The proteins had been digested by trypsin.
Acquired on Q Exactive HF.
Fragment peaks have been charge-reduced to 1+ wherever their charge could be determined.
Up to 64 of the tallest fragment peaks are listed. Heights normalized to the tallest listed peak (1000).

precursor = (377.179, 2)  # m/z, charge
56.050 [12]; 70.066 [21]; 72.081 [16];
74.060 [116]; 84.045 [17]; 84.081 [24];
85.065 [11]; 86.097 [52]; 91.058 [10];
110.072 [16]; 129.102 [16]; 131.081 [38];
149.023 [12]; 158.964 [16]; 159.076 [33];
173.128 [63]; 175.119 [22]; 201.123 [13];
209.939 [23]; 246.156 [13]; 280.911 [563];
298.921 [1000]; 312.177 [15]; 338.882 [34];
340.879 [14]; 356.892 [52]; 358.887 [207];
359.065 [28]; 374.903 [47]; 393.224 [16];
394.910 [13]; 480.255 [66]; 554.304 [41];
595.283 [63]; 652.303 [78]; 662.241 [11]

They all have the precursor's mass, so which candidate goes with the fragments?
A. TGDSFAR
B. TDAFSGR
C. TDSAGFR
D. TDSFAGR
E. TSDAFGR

It is A, TGDSFAR.

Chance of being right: 99%
Ion assignments:
  74.060 a1
  131.081 a2
  159.076 b2
  175.119 y1
  246.156 y2
  393.224 y3
  480.255 y4
  595.283 y5
  652.303 y6